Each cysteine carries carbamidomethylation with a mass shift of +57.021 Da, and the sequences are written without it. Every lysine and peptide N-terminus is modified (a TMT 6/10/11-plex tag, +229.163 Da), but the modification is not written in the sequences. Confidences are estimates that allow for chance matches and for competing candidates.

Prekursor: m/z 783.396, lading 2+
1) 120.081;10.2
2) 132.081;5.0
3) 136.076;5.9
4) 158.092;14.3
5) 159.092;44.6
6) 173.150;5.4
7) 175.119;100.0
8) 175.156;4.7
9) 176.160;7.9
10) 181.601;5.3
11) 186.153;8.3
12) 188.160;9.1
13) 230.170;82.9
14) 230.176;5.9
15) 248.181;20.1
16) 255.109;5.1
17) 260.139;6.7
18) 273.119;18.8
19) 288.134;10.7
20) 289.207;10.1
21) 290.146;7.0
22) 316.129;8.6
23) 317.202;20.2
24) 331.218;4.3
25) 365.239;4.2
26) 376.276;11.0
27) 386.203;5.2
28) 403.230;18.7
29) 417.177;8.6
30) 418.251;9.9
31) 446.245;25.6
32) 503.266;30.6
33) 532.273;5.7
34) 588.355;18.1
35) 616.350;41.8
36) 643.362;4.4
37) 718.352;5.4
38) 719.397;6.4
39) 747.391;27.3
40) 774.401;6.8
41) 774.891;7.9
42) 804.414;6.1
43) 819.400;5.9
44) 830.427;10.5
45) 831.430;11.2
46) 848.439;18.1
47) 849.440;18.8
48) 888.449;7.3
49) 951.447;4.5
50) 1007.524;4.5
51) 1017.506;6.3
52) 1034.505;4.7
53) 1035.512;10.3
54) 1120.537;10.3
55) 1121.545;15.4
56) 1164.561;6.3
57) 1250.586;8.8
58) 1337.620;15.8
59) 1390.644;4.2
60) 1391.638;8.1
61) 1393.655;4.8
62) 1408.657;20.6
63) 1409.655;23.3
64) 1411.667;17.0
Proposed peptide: SEGLMTWELDR
Est. probability: 99%
Could also be: none found
PTMs: only the fixed ones | Molecular formula: C65[13C]4H109N16[15N]O22S | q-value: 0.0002 | Neutral mass: 1564.777 Da | Residues the ladder does not order: none
Peak identities: {"158.092": "y1-NH3", "159.092": "Imm-W", "175.119": "y1", "230.170": "whole tag", "260.139": "int(TW-CO)", "273.119": "y2-NH3", "288.134": "int(TW)", "289.207": "a1", "290.146": "y2", "316.129": "int(WE)", "317.202": "b1", "386.203": "y3-NH3", "403.230": "y3", "417.177": "int(TWE)", "418.251": "a2", "446.245": "b2", "503.266": "b3", "532.273": "y4", "588.355": "a4", "616.350": "b4", "718.352": "y5", "719.397": "a5", "747.391": "b5", "819.400": "y6", "830.427": "b6-H2O", "831.430": "b6-H2O 13C", "848.439": "b6", "849.440": "b6 13C", "1120.537": "y9"}

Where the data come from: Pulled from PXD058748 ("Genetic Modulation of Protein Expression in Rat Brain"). This sample is of Rattus norvegicus origin. Recorded for this sample: material: whole brain. The proteins had been digested by trypsin. The measurements used Orbitrap Fusion as the mass spectrometer and HCD for fragmentation.